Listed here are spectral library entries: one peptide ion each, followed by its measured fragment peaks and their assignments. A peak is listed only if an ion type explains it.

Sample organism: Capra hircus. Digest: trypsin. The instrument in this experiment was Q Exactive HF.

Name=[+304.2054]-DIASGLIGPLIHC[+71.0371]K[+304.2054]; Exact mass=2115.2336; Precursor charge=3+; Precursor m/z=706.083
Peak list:
(110.071,959) [imm H]
(127.087,110) [internal-GP-CO]
(155.081,247) [internal-GP]
(183.149,203) [internal-PL-CO]
(211.145,117) [internal-PL]
(268.166,194) [internal-IGP]
(305.209,135) [intact tag]
(312.112,123) [internal-HC[+71.0371]]
(381.713,466) [y3(2+)]
(420.236,825) [b1]
(451.315,432) [y1]
(533.321,378) [b2]
(604.355,314) [b3]
(625.361,788) [y2]
(691.391,128) [b4]
(730.399,253) [b5-H2O]
(748.410,999) [b5]
(762.419,612) [y3]
(833.502,384) [a6]
(861.495,992) [b6]
(875.505,149) [y4]
(974.577,327) [b7]
(1031.598,558) [b8]
(1142.662,150) [y7]
//
Match confidence: fairly high

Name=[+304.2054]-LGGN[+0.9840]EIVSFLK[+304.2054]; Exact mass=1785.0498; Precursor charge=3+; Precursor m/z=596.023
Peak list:
(102.055,128) [imm E]
(305.209,221) [intact tag]
(418.292,343) [b1]
(451.314,821) [y1]
(475.315,128) [b2]
(564.399,362) [y2]
(647.361,403) [b4]
(776.404,999) [b5]
(798.498,103) [y4]
(889.485,286) [b6]
//
Match confidence: high

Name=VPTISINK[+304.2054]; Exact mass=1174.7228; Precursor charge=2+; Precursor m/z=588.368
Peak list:
(169.134,653) [a2]
(197.129,679) [b2]
(280.165,383) [b3-H2O]
(294.182,290) [internal-PTI-H2O]
(298.177,393) [b3]
(305.209,254) [intact tag]
(312.194,134) [internal-PTI]
(399.225,232) [internal-PTIS]
(451.315,648) [y1]
(548.330,148) [y2-NH3]
(565.357,999) [y2]
(678.444,341) [y3]
(765.473,958) [y4]
(878.564,233) [y5]
(979.606,214) [y6]
//
Match confidence: high

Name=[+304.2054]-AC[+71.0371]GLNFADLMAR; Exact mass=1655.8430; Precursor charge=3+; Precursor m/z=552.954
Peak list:
(104.053,128) [imm M]
(158.093,133) [y1-NH3]
(175.119,415) [y1]
(229.128,147) [y2-NH3]
(246.157,180) [y2]
(300.156,125) [internal-ADL]
(334.138,84) [internal-FAD]
(348.249,119) [a1]
(360.168,184) [y3-NH3]
(376.246,810) [b1]
(377.198,173) [y3]
(490.281,672) [y4]
(522.299,126) [a2]
(550.293,286) [b2]
(605.307,492) [y5]
(607.314,999) [b3]
(676.345,528) [y6]
(692.403,164) [a4]
(720.396,177) [b4]
(823.421,281) [y7]
(834.438,328) [b5]
(920.434,111) [y8-NH3]
(937.459,192) [y8]
//
Match confidence: fairly high

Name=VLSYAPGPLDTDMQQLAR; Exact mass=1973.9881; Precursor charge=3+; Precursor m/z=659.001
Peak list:
(101.071,274) [imm Q]
(104.053,387) [imm M]
(127.086,303) [internal-PG-CO]
(136.076,673) [imm Y]
(155.081,701) [internal-PG]
(175.119,864) [y1]
(185.165,999) [a2]
(213.159,594) [b2]
(223.107,567) [internal-SY-CO]
(229.130,192) [y2-NH3]
(246.157,396) [y2]
(251.103,408) [internal-SY]
(252.135,183) [internal-PGP]
(282.182,221) [b3-H2O]
(322.139,323) [internal-SYA]
(326.171,362) [internal-PLD]
(359.239,289) [y3]
(480.244,400) [internal-PGPLD]
(487.299,415) [y4]
(598.329,197) [y5-NH3]
(615.357,534) [y5]
(746.395,926) [y6]
(861.426,489) [y7]
(962.473,519) [y8]
(1059.491,214) [y9-H2O]
(1077.491,644) [y9]
(1190.573,230) [y10]
//
Match confidence: high